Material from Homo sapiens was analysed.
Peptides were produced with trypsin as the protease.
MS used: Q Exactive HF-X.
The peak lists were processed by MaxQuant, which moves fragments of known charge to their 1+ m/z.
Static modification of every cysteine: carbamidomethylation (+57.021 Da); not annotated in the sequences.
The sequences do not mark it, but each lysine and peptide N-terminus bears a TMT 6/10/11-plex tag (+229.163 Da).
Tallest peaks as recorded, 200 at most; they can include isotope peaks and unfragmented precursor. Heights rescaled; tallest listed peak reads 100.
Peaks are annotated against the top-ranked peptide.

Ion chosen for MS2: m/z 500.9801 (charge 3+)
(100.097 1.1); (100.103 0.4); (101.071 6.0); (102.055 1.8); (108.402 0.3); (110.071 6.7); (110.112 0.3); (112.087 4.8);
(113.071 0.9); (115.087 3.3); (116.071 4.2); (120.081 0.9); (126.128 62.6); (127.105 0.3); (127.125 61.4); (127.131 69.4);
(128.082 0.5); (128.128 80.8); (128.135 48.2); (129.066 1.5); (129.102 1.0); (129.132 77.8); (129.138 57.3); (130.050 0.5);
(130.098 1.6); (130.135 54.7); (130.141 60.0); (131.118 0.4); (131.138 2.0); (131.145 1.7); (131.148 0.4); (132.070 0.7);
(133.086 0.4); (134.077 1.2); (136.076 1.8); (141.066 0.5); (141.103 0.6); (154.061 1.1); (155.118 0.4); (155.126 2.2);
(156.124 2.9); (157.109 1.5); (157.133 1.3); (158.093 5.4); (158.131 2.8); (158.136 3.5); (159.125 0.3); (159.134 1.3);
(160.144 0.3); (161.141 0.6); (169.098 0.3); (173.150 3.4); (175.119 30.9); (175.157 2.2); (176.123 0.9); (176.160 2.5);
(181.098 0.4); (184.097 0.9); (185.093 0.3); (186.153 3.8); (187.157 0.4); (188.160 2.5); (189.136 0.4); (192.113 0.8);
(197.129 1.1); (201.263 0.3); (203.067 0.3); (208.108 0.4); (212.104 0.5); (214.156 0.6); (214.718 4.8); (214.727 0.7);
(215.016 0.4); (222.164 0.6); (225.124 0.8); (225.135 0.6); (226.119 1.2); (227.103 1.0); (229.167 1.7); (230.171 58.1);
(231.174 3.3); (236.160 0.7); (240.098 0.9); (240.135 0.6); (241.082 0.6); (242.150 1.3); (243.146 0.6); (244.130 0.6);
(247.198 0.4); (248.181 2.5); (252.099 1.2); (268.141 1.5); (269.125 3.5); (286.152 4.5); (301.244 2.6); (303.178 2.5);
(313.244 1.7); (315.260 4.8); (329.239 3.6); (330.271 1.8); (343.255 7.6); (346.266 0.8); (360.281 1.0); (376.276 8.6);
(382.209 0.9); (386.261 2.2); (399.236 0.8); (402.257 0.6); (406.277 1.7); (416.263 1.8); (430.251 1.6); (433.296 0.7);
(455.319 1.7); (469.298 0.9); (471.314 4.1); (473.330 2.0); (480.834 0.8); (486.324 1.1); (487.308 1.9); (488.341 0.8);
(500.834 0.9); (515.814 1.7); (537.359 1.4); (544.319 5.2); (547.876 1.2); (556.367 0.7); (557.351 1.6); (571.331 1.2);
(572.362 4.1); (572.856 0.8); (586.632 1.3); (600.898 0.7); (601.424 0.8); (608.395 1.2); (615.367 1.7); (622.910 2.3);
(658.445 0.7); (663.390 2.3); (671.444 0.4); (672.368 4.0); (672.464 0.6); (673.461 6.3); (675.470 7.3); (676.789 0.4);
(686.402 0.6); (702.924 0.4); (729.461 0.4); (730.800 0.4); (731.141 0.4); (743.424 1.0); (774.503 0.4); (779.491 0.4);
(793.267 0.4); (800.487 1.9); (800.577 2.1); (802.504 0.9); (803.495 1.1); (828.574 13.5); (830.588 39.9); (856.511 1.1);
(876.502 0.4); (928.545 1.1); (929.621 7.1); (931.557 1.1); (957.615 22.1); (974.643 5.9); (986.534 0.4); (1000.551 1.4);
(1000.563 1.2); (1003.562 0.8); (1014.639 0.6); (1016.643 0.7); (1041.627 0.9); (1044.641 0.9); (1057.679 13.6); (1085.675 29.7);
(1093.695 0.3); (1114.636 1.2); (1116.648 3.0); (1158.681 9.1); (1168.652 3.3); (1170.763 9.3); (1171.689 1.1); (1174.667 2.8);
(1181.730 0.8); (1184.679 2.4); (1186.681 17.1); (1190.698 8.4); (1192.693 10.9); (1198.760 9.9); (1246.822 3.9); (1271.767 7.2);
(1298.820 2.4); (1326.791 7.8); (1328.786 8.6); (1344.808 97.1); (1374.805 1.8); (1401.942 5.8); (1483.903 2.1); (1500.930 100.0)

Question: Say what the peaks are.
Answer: 175.12 is y1 +R, 303.18 is y2 +Q, 416.26 is y3 +L, 544.32 is y4 +Q, 515.81 is y6++ +KE, 1158.68 is y7 +Q, 343.26 is b1 +L, 471.31 is b2 +Q, 828.57 is b3 +K, 957.62 is b4 +E, 1085.68 is b5 +Q, 1198.76 is b6 +L, 157.11 is y1-H2O, 158.09 is y1-NH3, 286.15 is y2-NH3, 399.24 is y3-NH3, 571.33 is y7-NH3++, 406.28 is b3-NH3++, 1181.73 is b6-NH3, 315.26 is a1, 800.58 is a3, 929.62 is a4, 1057.68 is a5, 1170.76 is a6, 1500.93 is prec, 615.37 is int. QKE, 743.42 is int. QKEQ, 101.07 is Imm-Q, 102.06 is Imm-E, 112.09 is Imm-R-NH3, 230.17 is whole tag, 126.13 is tag reporter, 127.13 is tag reporter, 127.13 is tag reporter, 128.13 is tag reporter, 128.14 is tag reporter, 129.13 is tag reporter, 129.14 is tag reporter, 130.14 is tag reporter, 130.14 is tag reporter, 131.14 is tag reporter, 131.15 is tag reporter, 131.15 is tag reporter, 176.12 is y1 13C, 231.17 is whole tag 13C

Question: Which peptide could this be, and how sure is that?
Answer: LQKEQLQR
Certainty: 0.99

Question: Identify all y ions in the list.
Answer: y1, y2, y3, y4, y6 and y7.